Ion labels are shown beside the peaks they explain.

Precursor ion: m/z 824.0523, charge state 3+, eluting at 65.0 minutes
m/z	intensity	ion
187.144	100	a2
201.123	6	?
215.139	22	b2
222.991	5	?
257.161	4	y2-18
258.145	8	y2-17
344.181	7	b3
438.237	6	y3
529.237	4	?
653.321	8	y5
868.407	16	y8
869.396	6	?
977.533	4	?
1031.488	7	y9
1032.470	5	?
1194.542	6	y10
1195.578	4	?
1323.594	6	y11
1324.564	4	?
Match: TIEVDGEQFKEYYGSASQYQK, probability 90%
Theoretical neutral mass: 2469.1336 Da
Error: +0.6 ppm
Cleavages seen: 8 of 20
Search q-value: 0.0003
Protein match: GMP reductase (guaC, Q04K71)
Position in protein: 244-264
Taxon: Streptococcus pneumoniae

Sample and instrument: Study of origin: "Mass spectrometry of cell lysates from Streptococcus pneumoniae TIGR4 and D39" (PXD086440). Organisms in this study: Streptococcus pneumoniae TIGR4 and Streptococcus pneumoniae D39. Experimental condition: strain: D39; genotype: wild type; material: cell lysate; extract: size-exclusion fractions 4-5, >10 kDa, SDS-PAGE band. Enzyme used for proteolysis: trypsin. Instrument: Q Exactive HF; fragmentation: HCD.